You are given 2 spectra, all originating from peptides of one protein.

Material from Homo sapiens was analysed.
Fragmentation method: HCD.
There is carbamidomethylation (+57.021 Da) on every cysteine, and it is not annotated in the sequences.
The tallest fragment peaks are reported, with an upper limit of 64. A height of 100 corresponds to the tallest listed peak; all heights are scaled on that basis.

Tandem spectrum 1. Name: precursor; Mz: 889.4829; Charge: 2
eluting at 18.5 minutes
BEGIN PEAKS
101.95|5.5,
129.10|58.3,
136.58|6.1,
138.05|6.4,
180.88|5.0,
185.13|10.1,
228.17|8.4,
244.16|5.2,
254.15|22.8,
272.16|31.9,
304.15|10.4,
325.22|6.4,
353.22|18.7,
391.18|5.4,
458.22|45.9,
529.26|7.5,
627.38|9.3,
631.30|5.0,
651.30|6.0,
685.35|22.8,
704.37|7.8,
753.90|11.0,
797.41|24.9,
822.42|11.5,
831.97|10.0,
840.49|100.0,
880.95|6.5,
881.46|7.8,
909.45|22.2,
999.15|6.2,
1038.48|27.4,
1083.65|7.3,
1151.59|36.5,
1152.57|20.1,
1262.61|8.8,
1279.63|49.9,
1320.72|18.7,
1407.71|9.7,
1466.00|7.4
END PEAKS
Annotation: y3 +PST at 304.15 | y5 +PG at 458.22 | y6 +A at 529.26 | y7 +R at 685.35 | y8 +H at 822.42 | y9 +S at 909.45 | y10 +E at 1038.48 | y11 +L at 1151.59 | y12 +Q at 1279.63 | y13 +K at 1407.71 | y13++ at 704.37 | y14++ +V at 753.90 | y15++ +S at 797.41 | b2 +AL at 185.13 | b3 +S at 272.16 | b6 +VKQ at 627.38 | b12 at 1320.72 | y12-NH3 at 1262.61 | y12-H2O++ at 631.30 | b3-H2O at 254.15 | b4-H2O at 353.22 | a3 at 244.16 | prec-NH3++ at 880.95 | VK internal at 228.17 | prec-NH3++ M+1 at 881.46
Plausible peptides: {"ALSVKQLESHRAPGPST": "99%"}

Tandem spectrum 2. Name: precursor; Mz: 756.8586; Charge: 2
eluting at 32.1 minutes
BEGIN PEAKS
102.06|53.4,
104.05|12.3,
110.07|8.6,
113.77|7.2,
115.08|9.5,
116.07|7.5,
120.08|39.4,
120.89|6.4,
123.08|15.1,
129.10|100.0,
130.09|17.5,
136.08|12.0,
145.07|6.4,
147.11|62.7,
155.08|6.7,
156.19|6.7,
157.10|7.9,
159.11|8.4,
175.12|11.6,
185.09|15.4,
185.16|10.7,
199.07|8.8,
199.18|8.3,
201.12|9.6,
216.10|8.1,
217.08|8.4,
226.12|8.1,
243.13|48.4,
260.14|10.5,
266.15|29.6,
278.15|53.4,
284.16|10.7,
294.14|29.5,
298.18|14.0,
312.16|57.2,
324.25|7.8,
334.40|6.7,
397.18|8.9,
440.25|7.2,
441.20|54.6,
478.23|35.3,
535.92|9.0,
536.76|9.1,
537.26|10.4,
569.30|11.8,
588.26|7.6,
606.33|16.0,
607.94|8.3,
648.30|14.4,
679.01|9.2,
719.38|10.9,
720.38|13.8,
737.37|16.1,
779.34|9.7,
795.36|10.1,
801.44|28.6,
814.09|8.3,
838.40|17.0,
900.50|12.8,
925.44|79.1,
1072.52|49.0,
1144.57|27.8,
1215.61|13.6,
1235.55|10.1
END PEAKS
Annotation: y1 +K at 147.11 | y2 +M at 278.15 | y4 +AE at 478.23 | y5 +K at 606.33 | y6 +M at 737.37 | y7 +T at 838.40 | y8 +S at 925.44 | y9 +F at 1072.52 | y9++ at 536.76 | b2 +(-17.03)-QS at 199.07 | b3 +L at 312.16 | b4 +E at 441.20 | b5 +F at 588.26 | b11 at 1235.55 | y1-H2O at 129.10 | y1-NH3 at 130.09 | y2-H2O at 260.14 | b3-H2O at 294.14 | a3 at 284.16 | SL internal at 201.12 | LE internal at 243.13 | E immonium at 102.06 | M immonium at 104.05 | F immonium at 120.08 | y9++ M+1 at 537.26
Plausible peptides: {"(-17.03)-QSLEFSTMKAEMK": "99%"}

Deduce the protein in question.
A-kinase anchor protein 4 (AKAP4, Q5JQC9).

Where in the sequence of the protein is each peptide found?
QSLEFSTMKAEMK (463-475), ALSVKQLESHRAPGPST (595-611).

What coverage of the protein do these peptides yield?
The sequence coverage is 30 of 854 residues, equal to 4%.